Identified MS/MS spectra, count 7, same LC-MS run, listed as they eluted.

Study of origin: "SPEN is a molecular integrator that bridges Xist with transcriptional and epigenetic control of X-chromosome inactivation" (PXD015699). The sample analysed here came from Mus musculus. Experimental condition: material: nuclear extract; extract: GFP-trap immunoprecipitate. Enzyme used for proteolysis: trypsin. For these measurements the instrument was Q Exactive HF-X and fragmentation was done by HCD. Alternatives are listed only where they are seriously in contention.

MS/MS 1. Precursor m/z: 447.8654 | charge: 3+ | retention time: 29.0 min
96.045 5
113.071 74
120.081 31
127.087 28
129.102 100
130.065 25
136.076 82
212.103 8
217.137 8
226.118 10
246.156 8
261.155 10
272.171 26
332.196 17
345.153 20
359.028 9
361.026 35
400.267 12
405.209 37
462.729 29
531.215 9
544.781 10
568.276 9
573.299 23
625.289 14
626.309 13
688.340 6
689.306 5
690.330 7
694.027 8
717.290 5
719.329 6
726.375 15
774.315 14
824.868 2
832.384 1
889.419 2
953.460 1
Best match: DSRDGWGYGSNK
Assignment confidence: 90%
Other contenders: none found
PTMs: none; Molecular formula: C56H80N18O21; Backbone bonds with an ion: 5 of 11; Protein: Scaffold attachment factor B1 (Safb, D3YXK2); Residues the ladder does not order: D1-G5, G9-S10, N11-K12
Identified fragments:
m/z 129.102: y1-H2O
m/z 136.076: immonium Y
m/z 405.209: y4
m/z 625.289: y6
m/z 774.315: b7
m/z 261.155: y2
m/z 568.276: y5
m/z 531.215: b5
m/z 717.290: b6

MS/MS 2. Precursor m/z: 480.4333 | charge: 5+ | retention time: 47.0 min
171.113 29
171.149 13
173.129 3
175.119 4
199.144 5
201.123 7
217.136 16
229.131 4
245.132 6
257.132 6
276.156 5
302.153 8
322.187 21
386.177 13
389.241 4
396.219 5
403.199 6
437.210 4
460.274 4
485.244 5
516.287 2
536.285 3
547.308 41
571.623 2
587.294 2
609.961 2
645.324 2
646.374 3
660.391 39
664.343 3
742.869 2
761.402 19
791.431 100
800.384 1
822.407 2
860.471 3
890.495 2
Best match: NRDVSDLDFRDKDGTQVDFR
Assignment confidence: 90%
Other contenders: none found
PTMs: none; Molecular formula: C100H156N32O37; Backbone bonds with an ion: 9 of 19; Protein: RNA binding motif protein 6 (Rbm6, S4R1W5); Residues the ladder does not order: N1-D3, S5-L7, D8-D13, G14-T15
Identified fragments:
m/z 322.187: y2
m/z 386.177: b3
m/z 403.199: y7-NH3++
m/z 485.244: b4
m/z 175.119: y1
m/z 437.210: y3
m/z 536.285: y4
m/z 664.343: y5
m/z 822.407: y7
m/z 800.384: b7

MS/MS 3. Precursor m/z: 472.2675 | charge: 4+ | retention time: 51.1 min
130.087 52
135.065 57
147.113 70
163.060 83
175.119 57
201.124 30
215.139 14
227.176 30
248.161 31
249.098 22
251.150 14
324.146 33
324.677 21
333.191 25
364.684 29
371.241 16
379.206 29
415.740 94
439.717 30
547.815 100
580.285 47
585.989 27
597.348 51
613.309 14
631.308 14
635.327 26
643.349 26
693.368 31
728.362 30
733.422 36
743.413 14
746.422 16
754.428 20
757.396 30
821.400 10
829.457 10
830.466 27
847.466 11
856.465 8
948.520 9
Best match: IQHSNIVTLREVFTTK
Assignment confidence: 90%
Other contenders: none found
PTMs: none; Molecular formula: C84H140N24O25; Backbone bonds with an ion: 6 of 15; Protein: PAN2-PAN3 deadenylation complex subunit Pan3 (Pan3, Q640Q5); Residues the ladder does not order: I1-H3, S4-N5, T8-T14
Identified fragments:
m/z 547.815: y9++
m/z 147.113: y1
m/z 130.087: y1-NH3
m/z 597.348: y10++
m/z 580.285: b5
m/z 693.368: b6
m/z 248.161: y2
m/z 379.206: b3
m/z 754.428: y13++
m/z 371.241: internal-TLR

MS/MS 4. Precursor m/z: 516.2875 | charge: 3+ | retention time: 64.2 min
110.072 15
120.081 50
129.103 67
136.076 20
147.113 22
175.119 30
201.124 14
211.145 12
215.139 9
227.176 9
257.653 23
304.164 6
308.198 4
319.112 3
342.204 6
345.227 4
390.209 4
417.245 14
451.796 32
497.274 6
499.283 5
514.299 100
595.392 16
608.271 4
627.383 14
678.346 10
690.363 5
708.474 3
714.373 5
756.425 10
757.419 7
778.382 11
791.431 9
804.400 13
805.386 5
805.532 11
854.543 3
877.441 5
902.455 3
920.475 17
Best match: YKIDASLEIPLER
Assignment confidence: 98%
Other contenders: none found
PTMs: none; Molecular formula: C70H115N17O22; Backbone bonds with an ion: 7 of 12; Protein: Integrator complex subunit 13 (IntS13, Q8QZV7); Residues the ladder does not order: Y1-S6
Identified fragments:
m/z 514.299: y4
m/z 175.119: y1
m/z 257.653: y4++
m/z 136.076: immonium Y
m/z 920.475: b8
m/z 627.383: y5
m/z 417.245: y3
m/z 201.124: internal-SL
m/z 211.145: internal-IP
m/z 678.346: b6
m/z 756.425: y6
m/z 791.431: b7
m/z 497.274: y4-NH3
m/z 304.164: y2
m/z 902.455: b8-H2O

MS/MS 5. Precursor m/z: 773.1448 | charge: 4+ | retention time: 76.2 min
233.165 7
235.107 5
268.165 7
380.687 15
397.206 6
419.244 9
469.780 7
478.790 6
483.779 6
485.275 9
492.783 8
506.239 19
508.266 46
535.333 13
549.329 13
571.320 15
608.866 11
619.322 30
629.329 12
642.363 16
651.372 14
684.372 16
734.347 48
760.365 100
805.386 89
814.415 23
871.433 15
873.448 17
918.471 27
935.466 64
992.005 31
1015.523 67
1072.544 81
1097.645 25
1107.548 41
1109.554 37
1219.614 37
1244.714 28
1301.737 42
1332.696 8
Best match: VRVTDNGLQRVEMENQIYAIPEDIMR
Assignment confidence: 90%
Other contenders: none found
PTMs: none; Molecular formula: C131H217N39O43S2; Backbone bonds with an ion: 9 of 25; Protein: Hexokinase-2 (Hk2, O08528); Residues the ladder does not order: V1-D5, N6-E12, M13-E14, Y18-A19, P21-D23, I24-R26
Identified fragments:
m/z 760.365: y6
m/z 935.466: b16++
m/z 1107.548: y9
m/z 992.005: b17++
m/z 814.415: b14++
m/z 873.448: y7
m/z 684.372: b12++
m/z 871.433: b15++
m/z 380.687: y6++
m/z 571.320: b5
m/z 419.244: y3
Likely also present: EAGFKRPVVLFGPIADIAMER, charge 3, m/z 772.76; its peaks: y4 506.239, y5 619.322, y6 734.347, y7 805.386, y8 918.471, y9 1015.523, y10 1072.544, b10 1097.645, y11 1219.614, b11 1244.714, b12 1301.737, y12 1332.696

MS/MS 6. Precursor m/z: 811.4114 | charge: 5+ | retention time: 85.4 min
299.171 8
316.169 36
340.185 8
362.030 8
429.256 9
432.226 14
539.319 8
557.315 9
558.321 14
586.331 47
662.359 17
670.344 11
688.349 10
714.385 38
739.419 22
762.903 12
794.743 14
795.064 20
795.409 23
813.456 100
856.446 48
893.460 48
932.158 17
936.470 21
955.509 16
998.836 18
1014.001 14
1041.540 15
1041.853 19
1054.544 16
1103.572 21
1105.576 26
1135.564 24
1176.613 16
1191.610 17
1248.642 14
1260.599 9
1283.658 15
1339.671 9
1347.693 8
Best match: MALIQMGSVEEAVQALIELHNHDLGENHHLRVSFSK
Assignment confidence: 90%
Other contenders: none found
PTMs: none; Molecular formula: C176H282N52O54S2; Backbone bonds with an ion: 12 of 35; Protein: Polypyrimidine tract-binding protein 1 (Ptbp1, P17225); Residues the ladder does not order: M1-L3, S8-V9, A15-L16, I17-L19, H20-K36
Identified fragments:
m/z 316.169: b3
m/z 936.470: y16-H2O++
m/z 1103.572: y29+++
m/z 1191.610: y20++
m/z 955.509: y25+++
m/z 1283.658: y22++
m/z 1041.540: y27+++
m/z 1014.001: y17++
m/z 794.743: y20+++
m/z 670.344: b6-H2O
m/z 688.349: b6
m/z 429.256: b4
m/z 1260.599: b12
m/z 557.315: b5
m/z 299.171: internal-AVQ
m/z 1347.693: y23++

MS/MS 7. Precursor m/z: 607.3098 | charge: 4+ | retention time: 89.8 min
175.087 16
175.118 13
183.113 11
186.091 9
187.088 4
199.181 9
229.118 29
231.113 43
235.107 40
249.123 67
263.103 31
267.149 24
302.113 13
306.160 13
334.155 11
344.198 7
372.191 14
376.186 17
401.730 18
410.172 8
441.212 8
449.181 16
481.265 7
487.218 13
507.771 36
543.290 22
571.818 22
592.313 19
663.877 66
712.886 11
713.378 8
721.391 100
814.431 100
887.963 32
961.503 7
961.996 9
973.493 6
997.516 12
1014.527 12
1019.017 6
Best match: EFLDFFWDIAKPDQETRLR
Assignment confidence: 99%
Other contenders: none found
PTMs: none; Molecular formula: C113H164N28O32; Backbone bonds with an ion: 10 of 18; Protein: Myb-binding protein 1A (Mybbp1a, Q7TPV4); Residues the ladder does not order: E1-L3, I9-A10, P12-D13, Q14-L18
Identified fragments:
m/z 814.431: y13++
m/z 721.391: y12++
m/z 249.123: a2
m/z 663.877: y11++
m/z 235.107: internal-DF-CO
m/z 507.771: y8++
m/z 887.963: y14++
m/z 263.103: internal-DF
m/z 229.118: internal-LD
m/z 571.818: y9++
m/z 543.290: y13+++
m/z 592.313: y14+++
m/z 401.730: y6++
m/z 376.186: internal-FLD
m/z 449.181: internal-FWD
m/z 372.191: b3-H2O
m/z 306.160: internal-FW-CO
m/z 487.218: b4-H2O
m/z 175.118: y1
m/z 302.113: internal-WD
m/z 1014.527: y8
m/z 997.516: y8-NH3
m/z 712.886: y12-NH3++
m/z 334.155: internal-FW
m/z 410.172: internal-DFF
m/z 481.265: y12+++
m/z 961.503: y15++
m/z 1019.017: y16++